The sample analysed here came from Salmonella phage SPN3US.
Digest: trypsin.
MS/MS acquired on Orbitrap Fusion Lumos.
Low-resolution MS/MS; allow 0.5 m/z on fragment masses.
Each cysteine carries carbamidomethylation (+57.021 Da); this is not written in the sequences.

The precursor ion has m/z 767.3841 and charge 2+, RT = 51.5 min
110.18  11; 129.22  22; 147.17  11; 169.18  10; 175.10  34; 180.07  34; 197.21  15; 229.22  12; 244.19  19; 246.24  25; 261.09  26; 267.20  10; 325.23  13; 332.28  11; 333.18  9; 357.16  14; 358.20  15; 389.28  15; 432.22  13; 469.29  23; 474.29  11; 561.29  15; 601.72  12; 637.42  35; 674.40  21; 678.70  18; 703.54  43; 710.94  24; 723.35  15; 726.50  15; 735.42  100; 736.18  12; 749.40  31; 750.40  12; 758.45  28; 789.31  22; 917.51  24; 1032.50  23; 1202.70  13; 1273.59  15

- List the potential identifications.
  IM(ox)AGLDKDIEGEAR, very high

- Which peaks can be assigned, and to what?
  175.10 = y1, 229.22 = y2-NH3, 246.24 = y2, 261.09 = b2, 332.28 = b3, 357.16 = y3-H2O, 358.20 = y3-NH3, 389.28 = b4, 432.22 = y4, 474.29 = a5, 561.29 = y5, 637.42 = y12++, 674.40 = y6, 710.94 = y13++, 758.45 = p-H2O++, 789.31 = y7, 917.51 = y8, 1032.50 = y9, 1202.70 = y11, 1273.59 = y12

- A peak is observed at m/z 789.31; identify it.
  m/z 789.31 is assigned as y7, that is, the last 7 residues (DIEGEAR), charge 1+.